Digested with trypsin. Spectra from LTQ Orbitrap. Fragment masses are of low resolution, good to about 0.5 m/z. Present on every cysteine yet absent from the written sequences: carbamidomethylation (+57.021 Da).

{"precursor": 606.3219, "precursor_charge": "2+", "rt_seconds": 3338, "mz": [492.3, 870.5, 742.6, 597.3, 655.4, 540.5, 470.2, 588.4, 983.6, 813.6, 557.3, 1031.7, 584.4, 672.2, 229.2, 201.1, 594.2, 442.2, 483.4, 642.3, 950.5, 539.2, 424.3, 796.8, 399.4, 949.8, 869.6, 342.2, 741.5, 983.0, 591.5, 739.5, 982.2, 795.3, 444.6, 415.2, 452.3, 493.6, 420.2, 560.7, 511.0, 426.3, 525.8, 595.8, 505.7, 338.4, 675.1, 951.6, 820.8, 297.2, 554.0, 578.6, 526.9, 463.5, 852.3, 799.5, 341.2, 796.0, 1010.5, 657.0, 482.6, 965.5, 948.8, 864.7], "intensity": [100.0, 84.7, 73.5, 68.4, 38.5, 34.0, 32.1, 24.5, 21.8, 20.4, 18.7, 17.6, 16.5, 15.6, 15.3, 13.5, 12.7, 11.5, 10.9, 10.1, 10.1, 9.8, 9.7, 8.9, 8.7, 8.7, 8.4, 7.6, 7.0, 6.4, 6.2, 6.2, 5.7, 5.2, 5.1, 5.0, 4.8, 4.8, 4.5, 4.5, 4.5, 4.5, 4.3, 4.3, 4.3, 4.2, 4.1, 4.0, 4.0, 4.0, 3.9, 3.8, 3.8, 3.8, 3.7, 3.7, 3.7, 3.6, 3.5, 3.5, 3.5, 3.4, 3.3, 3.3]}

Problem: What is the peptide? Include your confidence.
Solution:
#1 DILGASDPYVR[Label:13C(6)] (confidence 99%)

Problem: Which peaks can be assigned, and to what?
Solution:
y9(2+)	492.3
y8	870.5
y6	742.6
parent-18(2+)	597.3
y5	655.4
y4	540.5
b5	470.2
y9	983.6
y7	813.6
b6	557.3
b10	1031.7
b7	672.2
b2	229.2
a2	201.1
y9-18(2+)	483.4
b4	399.4
b3	342.2
a8	741.5
b5-18	452.3
y3-17	426.3

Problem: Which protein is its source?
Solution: E3 ubiquitin-protein ligase NEDD4 (Nedd4, P46935), residues 94 to 104.

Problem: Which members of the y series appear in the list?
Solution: y4, y5, y6, y7, y8 and y9.